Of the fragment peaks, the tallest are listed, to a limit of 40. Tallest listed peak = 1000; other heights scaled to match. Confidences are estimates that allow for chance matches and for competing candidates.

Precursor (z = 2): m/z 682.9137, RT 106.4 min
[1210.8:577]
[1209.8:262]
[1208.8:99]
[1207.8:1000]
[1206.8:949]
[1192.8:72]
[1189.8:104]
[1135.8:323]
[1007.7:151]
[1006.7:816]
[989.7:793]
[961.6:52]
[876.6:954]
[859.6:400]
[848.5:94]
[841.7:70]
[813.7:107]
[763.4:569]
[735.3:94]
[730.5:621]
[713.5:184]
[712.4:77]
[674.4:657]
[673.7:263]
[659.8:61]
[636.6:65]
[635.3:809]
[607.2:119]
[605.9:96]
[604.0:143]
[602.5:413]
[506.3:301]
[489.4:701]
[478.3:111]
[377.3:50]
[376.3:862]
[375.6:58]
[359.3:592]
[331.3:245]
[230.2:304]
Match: (+229.16)-EFEQLLK(+229.16), 99%
Modified residues: a TMT 6/10/11-plex tag on the N-terminus and a TMT 6/10/11-plex tag on K7 | Formula: C58[13C]8H107N11[15N]2O17 | Calculated mass: 1363.8117 Da | Intensity explained: 66% | Backbone bonds with an ion: 6 of 6 | Protein: Short chain dehydrogenase (PAPYR_1400, A0ABQ8UXV2) | Residues: 157-163 | Taxon: Paratrimastix pyriformis | Observed mass: 1363.813 Da
Explained peaks:
876.6: b5
376.3: y1
1006.7: y6
635.3: b3
989.7: b6
489.4: y2
730.5: y4
359.3: b1
763.4: b4
602.5: y3
859.6: y5
506.3: b2
673.7: parent-H2O++
331.3: a1
713.5: y4-NH3
1007.7: y6 M+1
607.2: a3
478.3: a2
848.5: a5
735.3: a4
712.4: y4-H2O
841.7: y5-H2O
961.6: a6
377.3: y1 M+1

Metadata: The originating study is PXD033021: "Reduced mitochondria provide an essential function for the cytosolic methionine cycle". Sample source (organism): Paratrimastix pyriformis. Sample details: material: cells; tmt channels: differential centrifugation subcellular fractions (LOPIT). Peptides were produced with trypsin as the protease. Instrument used: Orbitrap Fusion. Fragmentation used: CID. Low-resolution MS/MS; allow 0.5 m/z on fragment masses.